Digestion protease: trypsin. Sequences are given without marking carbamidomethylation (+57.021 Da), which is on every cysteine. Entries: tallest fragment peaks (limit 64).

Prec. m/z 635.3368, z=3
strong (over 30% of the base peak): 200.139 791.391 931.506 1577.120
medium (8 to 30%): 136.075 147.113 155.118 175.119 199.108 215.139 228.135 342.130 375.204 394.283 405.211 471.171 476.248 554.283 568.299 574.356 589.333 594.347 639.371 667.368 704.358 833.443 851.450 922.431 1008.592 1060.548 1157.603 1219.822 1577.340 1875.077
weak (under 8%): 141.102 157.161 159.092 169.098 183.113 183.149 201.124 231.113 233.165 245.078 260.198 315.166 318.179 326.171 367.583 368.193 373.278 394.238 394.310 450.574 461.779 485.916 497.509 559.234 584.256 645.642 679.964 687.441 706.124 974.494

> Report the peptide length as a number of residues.
17 residues in total.

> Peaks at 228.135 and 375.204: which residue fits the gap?
The step is 147.069; phenylalanine (F) has residue mass 147.068 and matches it.

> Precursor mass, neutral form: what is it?
Multiplying (m/z − 1.00728) by 3 gives a neutral mass of 1902.989 Da.

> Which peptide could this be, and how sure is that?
{"NIFTLSAPEDEINSLIK": "99%"}

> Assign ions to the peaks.
147.11 y1+, 260.20 y2+, 373.28 y3+, 574.36 y5+, 687.44 y6+, 931.51 y8+, 1060.55 y9+, 1157.60 y10+, 228.14 b2+, 375.20 b3+, 476.25 b4+, 589.33 b5+, 200.14 a2+, 315.17 internal-INS, 342.13 internal-PED, 471.17 internal-PEDE, 584.26 internal-PEDEI

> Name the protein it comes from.
Charged multivesicular body protein 1a (A0A3Q0KG83), residues 143 to 159 (not unique: other genes encoding it, 1).